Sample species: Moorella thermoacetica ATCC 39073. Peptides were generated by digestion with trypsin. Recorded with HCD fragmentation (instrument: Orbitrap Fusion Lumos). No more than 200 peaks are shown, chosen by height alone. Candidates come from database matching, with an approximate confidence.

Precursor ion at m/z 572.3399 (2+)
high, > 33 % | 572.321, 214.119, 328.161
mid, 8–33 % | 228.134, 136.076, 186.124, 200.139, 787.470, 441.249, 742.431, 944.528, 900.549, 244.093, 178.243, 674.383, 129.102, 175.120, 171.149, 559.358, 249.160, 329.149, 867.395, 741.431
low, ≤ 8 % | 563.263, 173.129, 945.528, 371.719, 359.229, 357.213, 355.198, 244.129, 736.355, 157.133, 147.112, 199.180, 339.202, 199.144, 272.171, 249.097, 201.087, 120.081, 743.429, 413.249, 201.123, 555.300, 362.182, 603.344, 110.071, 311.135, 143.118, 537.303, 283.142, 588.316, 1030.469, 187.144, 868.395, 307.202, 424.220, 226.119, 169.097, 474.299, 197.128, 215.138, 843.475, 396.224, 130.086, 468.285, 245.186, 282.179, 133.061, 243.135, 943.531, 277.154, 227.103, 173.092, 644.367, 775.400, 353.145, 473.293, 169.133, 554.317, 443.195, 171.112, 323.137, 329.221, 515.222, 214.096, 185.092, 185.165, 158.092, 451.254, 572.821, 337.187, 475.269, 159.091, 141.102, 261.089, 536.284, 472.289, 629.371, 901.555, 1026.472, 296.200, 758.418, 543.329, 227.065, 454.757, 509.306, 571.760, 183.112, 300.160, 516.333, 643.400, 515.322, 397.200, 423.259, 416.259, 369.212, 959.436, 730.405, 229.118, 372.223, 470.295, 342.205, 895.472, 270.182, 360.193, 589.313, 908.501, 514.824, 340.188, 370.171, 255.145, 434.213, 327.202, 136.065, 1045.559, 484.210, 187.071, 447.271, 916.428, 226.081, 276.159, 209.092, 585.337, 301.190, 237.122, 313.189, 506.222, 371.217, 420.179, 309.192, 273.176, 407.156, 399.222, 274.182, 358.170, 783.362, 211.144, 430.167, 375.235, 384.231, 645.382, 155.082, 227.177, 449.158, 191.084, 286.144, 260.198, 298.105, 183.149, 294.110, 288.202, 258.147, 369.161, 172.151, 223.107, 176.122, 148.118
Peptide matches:
1. DKLIDGILTR (0.90)
Modified residues: none | Calculated monoisotopic mass: 1142.6659 Da | Mass error: -0.6 ppm | Share of listed intensity explained: 12% | Backbone bonds with an ion: 6 of 9 | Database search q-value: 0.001
Peak identities:
y1-NH3+: 158.09
y1+: 175.12
y1+ iso1: 176.12
b2-H2O+: 226.12
b2-NH3+: 227.10
b2+: 244.13
a3+: 329.22
b3-H2O+: 339.20
b3-NH3+: 340.19
b3+: 357.21
b7-H2O++: 369.21
b4+: 470.30
y9++: 514.82
y9++ iso1: 515.32
y5+: 559.36
y6+: 674.38
y7+: 787.47
y8+: 900.55
y8+ iso1: 901.56